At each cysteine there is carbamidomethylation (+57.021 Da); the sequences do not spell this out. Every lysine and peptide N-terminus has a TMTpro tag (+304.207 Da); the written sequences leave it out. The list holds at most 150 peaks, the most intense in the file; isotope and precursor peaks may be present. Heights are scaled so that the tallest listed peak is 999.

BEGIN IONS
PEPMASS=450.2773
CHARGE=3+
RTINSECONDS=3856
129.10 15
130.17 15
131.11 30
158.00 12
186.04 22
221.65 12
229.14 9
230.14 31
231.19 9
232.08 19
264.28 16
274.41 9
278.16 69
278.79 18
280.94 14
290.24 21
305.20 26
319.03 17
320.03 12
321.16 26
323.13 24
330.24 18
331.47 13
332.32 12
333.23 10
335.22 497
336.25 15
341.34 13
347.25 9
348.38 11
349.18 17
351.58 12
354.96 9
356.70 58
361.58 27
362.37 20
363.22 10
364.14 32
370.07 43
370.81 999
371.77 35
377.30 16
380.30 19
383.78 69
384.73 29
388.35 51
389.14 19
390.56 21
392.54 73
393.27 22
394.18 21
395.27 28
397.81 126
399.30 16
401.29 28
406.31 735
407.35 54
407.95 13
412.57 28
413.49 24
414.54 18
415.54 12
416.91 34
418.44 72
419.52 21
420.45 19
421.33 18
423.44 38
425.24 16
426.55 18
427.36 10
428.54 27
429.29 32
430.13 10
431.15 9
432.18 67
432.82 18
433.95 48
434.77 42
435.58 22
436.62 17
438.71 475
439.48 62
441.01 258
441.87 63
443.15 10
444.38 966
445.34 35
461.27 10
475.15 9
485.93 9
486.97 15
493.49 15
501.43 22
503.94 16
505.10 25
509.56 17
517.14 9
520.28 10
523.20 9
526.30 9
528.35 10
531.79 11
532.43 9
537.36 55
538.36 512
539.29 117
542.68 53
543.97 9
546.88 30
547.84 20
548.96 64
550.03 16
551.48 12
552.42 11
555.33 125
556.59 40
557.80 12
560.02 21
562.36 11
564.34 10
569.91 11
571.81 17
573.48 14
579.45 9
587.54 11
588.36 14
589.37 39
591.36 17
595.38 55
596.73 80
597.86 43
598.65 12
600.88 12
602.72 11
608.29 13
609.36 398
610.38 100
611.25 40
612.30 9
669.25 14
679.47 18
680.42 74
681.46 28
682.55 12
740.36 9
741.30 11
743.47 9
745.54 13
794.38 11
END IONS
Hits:
#1 LHNAASK [0.90]
Mods: only the fixed ones
Formula: C47[13C]14H103N13[15N]4O16
Cleavages seen: 4 of 6
Taxon: Homo sapiens
Measured neutral mass: 1347.810 Da
Fragment ions:
- b4(2+), 370.81
- precursor-18(3+), 444.38
- b5(2+), 406.31
- y2, 538.36
- b3(2+), 335.22
- y3, 609.36
- b6-18(2+), 441.01
- b2, 555.33
- y2+i, 539.29
- y3+i, 610.38
- y4, 680.42
- b2-18, 537.36
- y4+i, 681.46

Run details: Sample: Homo sapiens. Conditions of this sample: strain: HEK293A; material: cells; extract: streptavidin pulldown of biotinylated proteins; multiplexed conditions: Galphaq(Q209L)-TurboID, Galphaq(wild type)-TurboID, TurboID-CaaX control. Digest: trypsin. Peptides were fragmented with CID and the spectra were recorded on Orbitrap Fusion. Low-resolution MS/MS; allow 0.5 m/z on fragment masses.